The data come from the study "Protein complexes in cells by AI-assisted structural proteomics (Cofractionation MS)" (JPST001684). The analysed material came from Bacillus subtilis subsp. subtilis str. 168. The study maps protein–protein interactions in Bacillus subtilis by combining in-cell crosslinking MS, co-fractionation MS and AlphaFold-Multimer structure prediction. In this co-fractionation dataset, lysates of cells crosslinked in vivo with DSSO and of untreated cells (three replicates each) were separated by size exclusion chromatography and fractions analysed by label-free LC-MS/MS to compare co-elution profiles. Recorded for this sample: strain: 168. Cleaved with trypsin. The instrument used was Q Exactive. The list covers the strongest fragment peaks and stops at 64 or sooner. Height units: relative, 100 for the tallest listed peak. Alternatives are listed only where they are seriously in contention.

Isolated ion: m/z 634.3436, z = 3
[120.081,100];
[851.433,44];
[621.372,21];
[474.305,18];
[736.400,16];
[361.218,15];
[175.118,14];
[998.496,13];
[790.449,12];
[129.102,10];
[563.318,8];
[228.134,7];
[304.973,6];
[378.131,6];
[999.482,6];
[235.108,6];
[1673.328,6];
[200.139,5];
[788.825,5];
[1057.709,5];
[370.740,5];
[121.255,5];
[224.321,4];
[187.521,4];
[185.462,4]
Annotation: y1 +R at 175.118 | y3 +SV at 361.218 | y4 +L at 474.305 | y5 +F at 621.372 | y6 +D at 736.400 | y7 +D at 851.433 | y8 +F at 998.496 | b5 at 563.318 | b7 +IN at 790.449 | int IN-CO at 200.139 | int IN at 228.134 | int FDD at 378.131 | imm F at 120.081
Proposed sequence: KFTSVINLFDDFLSVR
Conf.: 0.99
PTMs: none
Calculated mass: 1900.0094 Da
Matched intensity: 81%
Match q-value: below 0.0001
Order not fixed by the main ion series: K1-V5, I6-N7, S14-V15